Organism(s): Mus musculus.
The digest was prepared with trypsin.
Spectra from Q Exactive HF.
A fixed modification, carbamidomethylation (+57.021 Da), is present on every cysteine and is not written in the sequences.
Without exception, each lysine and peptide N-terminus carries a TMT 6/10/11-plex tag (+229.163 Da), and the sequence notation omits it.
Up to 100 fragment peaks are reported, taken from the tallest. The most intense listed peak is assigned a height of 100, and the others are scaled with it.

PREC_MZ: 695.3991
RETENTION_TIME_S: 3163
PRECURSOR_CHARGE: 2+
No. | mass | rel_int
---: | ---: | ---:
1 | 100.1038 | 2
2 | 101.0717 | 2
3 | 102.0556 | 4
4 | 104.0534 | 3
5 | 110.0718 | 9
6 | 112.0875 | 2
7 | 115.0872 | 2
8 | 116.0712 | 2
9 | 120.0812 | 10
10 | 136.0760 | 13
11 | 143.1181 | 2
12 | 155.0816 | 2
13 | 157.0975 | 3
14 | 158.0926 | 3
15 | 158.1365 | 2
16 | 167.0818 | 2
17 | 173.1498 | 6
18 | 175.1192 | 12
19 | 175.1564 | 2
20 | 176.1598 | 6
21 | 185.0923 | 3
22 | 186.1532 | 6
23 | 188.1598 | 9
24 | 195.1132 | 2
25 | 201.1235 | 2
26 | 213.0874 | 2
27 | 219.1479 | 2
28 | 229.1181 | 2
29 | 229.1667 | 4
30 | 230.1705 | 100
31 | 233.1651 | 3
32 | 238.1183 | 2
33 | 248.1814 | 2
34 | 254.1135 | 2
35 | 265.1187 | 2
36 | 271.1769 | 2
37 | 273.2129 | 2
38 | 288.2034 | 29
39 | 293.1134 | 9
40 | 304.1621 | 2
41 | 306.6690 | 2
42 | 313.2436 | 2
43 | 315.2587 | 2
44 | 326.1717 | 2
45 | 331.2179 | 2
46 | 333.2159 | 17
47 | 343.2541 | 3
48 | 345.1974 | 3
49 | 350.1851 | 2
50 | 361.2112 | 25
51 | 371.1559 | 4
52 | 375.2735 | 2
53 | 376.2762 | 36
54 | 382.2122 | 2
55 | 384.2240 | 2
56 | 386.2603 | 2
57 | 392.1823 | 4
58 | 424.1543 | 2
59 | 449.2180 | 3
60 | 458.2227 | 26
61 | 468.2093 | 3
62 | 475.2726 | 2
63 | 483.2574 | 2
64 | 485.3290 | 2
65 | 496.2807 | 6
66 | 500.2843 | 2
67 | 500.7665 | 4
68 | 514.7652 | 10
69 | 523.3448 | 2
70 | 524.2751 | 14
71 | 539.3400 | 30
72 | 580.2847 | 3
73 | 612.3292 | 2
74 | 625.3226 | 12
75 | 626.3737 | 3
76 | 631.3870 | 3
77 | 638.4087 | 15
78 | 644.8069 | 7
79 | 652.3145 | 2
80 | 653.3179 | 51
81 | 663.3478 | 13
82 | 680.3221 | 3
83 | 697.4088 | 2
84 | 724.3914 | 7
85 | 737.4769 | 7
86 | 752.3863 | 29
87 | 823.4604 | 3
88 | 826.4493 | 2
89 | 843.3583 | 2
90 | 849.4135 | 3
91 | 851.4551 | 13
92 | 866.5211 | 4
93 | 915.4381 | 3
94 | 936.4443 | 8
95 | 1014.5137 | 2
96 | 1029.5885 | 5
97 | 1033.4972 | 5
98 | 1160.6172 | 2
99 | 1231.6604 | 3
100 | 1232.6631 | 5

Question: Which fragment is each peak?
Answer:
imm E: 102.0556
imm M: 104.0534
imm Y: 136.0760
whole tag: 230.1705
a1+: 333.2159
b1+: 361.2112
y1+: 376.2762
YEV internal: 392.1823
a2+: 496.2807
b2+: 524.2751
y2+: 539.3400
a3+: 625.3226
y3+: 638.4087
b3+: 653.3179
a4+: 724.3914
y4+: 737.4769
b4+: 752.3863
a5+: 823.4604
b5+: 851.4551
y5+: 866.5211
b6+: 1014.5137
y6+: 1029.5885

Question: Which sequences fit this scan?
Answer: MYEVVYK [99%]

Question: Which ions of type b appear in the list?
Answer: b1, b2, b3, b4, b5 and b6.